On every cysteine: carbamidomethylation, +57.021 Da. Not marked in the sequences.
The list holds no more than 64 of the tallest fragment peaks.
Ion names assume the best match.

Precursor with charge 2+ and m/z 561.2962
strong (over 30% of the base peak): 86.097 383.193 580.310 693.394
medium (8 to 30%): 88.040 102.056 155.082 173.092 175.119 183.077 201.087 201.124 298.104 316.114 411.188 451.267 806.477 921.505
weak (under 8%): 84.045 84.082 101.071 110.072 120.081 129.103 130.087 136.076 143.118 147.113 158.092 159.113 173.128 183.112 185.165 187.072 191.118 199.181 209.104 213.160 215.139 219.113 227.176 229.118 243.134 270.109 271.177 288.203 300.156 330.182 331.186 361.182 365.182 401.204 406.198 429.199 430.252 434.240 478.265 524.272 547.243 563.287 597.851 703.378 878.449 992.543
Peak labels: {"84.05": "imm E-H2O", "86.10": "imm L/I", "88.04": "imm D", "102.06": "a1+", "136.08": "imm Y", "158.09": "y1-NH3+", "173.09": "a2+", "175.12": "y1+", "183.08": "b2-H2O+", "187.07": "internal-AD", "199.18": "internal-II-CO", "201.09": "b2+", "201.12": "internal-DI-CO", "215.14": "internal-IE-CO", "227.18": "internal-II", "229.12": "internal-DI", "243.13": "internal-IE", "271.18": "y2-NH3+", "288.20": "y2+", "298.10": "b3-H2O+", "300.16": "internal-ADI", "316.11": "b3+", "401.20": "a4+", "406.20": "internal-IEY", "411.19": "b4-H2O+", "429.20": "b4+", "434.24": "y3-NH3+", "451.27": "y3+", "524.27": "b5-H2O+", "563.29": "y4-NH3+", "580.31": "y4+", "693.39": "y5+", "806.48": "y6+", "921.51": "y7+", "992.54": "y8+"}
Peptide: EADIIEYLR (0.99)
Elemental formula: C50H80N12O17 | Precursor error: +1.3 ppm | Matched intensity: 84% | Cleavages seen: 8 of 8 | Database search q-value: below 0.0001 | From protein: IS4-like element ISPlu9 family transposase (GPY51_20865, A0A6L9JU60) | Neutral mass: 1120.578 Da | Residues whose order the peaks leave open: none

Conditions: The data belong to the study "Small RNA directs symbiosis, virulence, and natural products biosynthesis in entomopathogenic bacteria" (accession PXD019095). Sample origin: Photorhabdus laumondii. Proteolysis: trypsin. The spectra were recorded on Q Exactive.